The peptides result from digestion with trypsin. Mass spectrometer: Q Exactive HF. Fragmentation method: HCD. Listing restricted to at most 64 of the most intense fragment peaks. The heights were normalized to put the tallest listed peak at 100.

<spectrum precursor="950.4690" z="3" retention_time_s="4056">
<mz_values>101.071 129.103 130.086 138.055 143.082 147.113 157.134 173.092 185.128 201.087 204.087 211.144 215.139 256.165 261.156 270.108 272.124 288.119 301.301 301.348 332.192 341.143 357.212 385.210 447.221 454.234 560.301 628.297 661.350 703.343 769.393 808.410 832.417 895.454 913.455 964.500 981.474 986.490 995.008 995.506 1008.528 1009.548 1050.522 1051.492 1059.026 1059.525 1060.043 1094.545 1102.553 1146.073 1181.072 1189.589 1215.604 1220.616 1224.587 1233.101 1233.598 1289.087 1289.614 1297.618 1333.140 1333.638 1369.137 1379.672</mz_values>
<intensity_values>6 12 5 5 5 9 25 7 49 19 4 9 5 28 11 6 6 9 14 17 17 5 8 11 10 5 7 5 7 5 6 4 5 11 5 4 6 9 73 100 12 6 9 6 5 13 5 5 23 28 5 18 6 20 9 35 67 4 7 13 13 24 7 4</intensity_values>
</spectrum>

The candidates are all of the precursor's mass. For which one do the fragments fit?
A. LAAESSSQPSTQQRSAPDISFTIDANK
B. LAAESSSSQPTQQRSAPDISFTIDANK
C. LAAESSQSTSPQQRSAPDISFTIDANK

Which one? B, LAAESSSSQPTQQRSAPDISFTIDANK.

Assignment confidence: 99%
Peak labels: 101.071: Imm-Q, 129.103: y1-H2O, 130.086: y1-NH3, 143.082: AA internal, 147.113: y1, 157.134: a2, 173.092: AE-CO internal, 185.128: b2, 201.087: AE internal, 215.139: TI internal, 256.165: b3, 261.156: y2, 270.108: AES-H2O internal, 272.124: AAE internal, 288.119: AES internal, 332.192: y3, 357.212: a4, 385.210: b4, 447.221: y4, 454.234: b5-H2O, 560.301: y5, 628.297: b7-H2O, 661.350: y6, 808.410: y7, 895.454: y8, 986.490: y18-NH3++, 995.008: y18++, 995.506: y18++ M+1, 1008.528: y9, 1050.522: y19-NH3++, 1059.026: y19++, 1102.553: y20++, 1146.073: y21++, 1181.072: y22-NH3++, 1189.589: y22++, 1220.616: y11, 1224.587: y23-NH3++, 1233.101: y23++, 1233.598: y23++ M+1, 1289.087: y24-NH3++, 1297.618: y24++, 1333.140: y25++, 1333.638: y25++ M+1